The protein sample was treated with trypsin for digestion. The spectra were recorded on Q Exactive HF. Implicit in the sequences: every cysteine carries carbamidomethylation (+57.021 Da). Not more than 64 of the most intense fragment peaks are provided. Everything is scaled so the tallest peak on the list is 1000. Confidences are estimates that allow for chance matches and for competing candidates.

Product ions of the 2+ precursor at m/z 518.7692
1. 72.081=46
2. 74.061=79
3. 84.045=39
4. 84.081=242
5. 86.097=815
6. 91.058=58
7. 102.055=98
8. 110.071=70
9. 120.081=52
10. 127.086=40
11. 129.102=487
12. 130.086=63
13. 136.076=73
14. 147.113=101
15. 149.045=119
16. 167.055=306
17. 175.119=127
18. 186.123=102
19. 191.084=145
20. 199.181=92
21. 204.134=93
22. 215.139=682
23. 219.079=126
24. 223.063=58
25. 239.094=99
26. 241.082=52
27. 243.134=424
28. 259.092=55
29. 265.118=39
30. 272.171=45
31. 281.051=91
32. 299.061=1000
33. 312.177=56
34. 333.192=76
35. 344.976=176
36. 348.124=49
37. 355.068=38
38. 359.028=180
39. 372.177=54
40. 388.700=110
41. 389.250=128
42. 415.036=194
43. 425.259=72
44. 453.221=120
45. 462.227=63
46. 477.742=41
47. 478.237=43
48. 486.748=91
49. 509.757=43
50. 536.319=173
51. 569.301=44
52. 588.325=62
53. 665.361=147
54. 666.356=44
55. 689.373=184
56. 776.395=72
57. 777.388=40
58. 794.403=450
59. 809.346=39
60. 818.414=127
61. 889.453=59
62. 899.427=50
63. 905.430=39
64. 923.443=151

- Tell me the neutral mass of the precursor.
  From (m/z − 1.00728) × 2 we get 1035.524 Da.

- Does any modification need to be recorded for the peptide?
  Modifications to report: none.

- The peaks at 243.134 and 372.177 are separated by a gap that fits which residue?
  Subtraction gives 129.043, which matches the residue mass of glutamate (E) (129.043).

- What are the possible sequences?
  LEEEFGKGK - very high, 99%

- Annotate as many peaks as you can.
  86.097: imm(L/I)
215.139: a_2
129.102: y_1-H2O
794.403: y_7
243.134: b_2
84.081: imm(K-NH3)
536.319: y_5
923.443: y_8
665.361: y_6
389.250: y_4
453.221: y_8-H2O++
388.700: y_7-H2O++
186.123: y_2-H2O
147.113: y_1
102.055: imm(E)
204.134: y_2
333.192: int. FGK
776.395: y_7-H2O
462.227: y_8++
130.086: y_1-NH3
259.092: int. EE
372.177: b_3
120.081: imm(F)
241.082: int. EE-H2O
84.045: imm(E-H2O)
905.430: y_8-H2O